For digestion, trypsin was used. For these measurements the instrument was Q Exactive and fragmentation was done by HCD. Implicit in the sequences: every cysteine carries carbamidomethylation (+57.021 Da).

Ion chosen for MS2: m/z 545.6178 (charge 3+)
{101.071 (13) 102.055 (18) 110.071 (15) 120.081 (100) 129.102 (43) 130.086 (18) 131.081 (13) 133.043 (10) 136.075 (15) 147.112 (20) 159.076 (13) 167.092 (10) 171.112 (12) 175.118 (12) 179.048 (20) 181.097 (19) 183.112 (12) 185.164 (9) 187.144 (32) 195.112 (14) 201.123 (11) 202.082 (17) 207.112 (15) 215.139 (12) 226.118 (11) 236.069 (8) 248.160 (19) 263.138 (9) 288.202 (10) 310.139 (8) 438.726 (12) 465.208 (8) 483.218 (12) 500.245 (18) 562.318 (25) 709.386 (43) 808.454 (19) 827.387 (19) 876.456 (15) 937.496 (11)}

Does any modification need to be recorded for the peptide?
No, nothing to report.

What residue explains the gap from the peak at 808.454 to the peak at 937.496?
Observed 129.042, residue mass 129.043, matched to glutamate (E).

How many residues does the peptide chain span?
Residues: 14.

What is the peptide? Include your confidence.
1. KNEQPTEVFSNLTK - 0.99

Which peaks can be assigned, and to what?
101.071 Q immonium
102.055 E immonium
120.081 F immonium
129.102 y1-H2O
130.086 y1-NH3
147.112 y1
187.144 int(LT-CO)
202.082 int(SN)
215.139 int(LT)
226.118 b2-NH3
248.160 y2
483.218 b4-NH3
500.245 b4
562.318 y5
709.386 y6
808.454 y7
827.387 b7
937.496 y8

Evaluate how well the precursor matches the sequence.
The deviation from the calculated m/z of 545.6177 is +0.3 ppm.